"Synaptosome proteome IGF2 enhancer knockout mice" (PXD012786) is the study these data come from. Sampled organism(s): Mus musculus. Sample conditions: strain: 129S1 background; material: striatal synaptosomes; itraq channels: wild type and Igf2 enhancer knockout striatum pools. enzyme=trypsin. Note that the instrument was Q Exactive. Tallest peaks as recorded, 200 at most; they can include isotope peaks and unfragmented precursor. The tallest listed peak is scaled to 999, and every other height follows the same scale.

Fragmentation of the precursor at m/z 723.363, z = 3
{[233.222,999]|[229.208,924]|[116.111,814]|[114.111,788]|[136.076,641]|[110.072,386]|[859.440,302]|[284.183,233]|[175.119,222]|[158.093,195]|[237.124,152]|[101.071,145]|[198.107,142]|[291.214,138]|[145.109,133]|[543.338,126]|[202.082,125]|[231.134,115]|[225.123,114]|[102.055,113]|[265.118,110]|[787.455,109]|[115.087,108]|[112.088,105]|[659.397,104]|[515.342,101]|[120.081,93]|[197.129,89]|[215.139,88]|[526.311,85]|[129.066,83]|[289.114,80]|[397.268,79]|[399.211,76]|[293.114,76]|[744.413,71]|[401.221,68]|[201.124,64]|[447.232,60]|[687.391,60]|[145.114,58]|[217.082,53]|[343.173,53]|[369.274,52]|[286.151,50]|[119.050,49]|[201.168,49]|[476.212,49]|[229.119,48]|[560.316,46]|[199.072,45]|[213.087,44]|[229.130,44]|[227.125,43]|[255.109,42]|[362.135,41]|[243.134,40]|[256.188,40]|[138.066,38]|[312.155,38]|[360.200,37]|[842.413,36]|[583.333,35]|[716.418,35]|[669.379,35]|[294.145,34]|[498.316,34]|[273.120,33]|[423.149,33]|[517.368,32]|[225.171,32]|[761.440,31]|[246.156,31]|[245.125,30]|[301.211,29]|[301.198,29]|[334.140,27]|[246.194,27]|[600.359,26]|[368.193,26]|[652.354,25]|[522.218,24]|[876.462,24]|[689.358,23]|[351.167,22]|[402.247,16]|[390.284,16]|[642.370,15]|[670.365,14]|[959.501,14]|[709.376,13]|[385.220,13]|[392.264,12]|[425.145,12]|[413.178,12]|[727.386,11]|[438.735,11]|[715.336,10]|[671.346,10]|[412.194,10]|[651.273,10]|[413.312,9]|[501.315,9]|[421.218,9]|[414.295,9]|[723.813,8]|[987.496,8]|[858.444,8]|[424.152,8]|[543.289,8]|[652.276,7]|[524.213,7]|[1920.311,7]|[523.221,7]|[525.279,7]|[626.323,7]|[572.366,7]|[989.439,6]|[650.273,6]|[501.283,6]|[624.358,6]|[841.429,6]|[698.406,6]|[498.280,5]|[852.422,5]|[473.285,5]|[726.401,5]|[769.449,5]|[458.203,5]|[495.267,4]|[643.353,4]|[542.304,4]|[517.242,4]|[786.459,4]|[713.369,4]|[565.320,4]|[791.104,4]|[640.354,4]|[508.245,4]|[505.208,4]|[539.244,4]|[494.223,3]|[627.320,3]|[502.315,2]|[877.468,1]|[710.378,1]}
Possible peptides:
  (itraq4)-RIEGSGDQIDTYELSGGAR: 99%
Modifications: an iTRAQ 4-plex tag on the N-terminus
Chemical formula: C87[13C]3H146N27[15N]O34
Explained intensity: 46%
Cleavages seen: 15 of 18
Protein: Dynamin-1 (Dnm1, P39053)
Organism: Mus musculus
Assignments: y1+ (175.119); y2+ (246.156); y4+ (360.200); y5+ (447.232); y6+ (560.316); y7+ (689.358); y8+ (852.422); b1+ (301.211); b2+ (414.295); b3+ (543.338); b4+ (600.359); b5+ (687.391); b6+ (744.413); b7+ (859.440); b8+ (987.496); y1-NH3+ (158.093); y2-NH3+ (229.130); y3-NH3+ (286.151); y4-NH3+ (343.173); y6-H2O+ (542.304); y6-NH3+ (543.289); y7-H2O+ (671.346); b2-NH3+ (397.268); b3-NH3+ (526.311); b4-NH3+ (583.333); b5-H2O+ (669.379); b5-NH3+ (670.365); b6-H2O+ (726.401); b6-NH3+ (727.386); b7-H2O+ (841.429); b7-NH3+ (842.413); b7-H2O++ (421.218); a3+ (515.342); a4+ (572.366); a5+ (659.397); a6+ (716.418); a8+ (959.501); internal GSG (202.082); internal SGGA (273.120); immonium Q (101.071); immonium E (102.055); immonium R-NH3 (112.088); immonium Y (136.076); tag ion (145.109); tag reporter (114.111); tag reporter (116.111)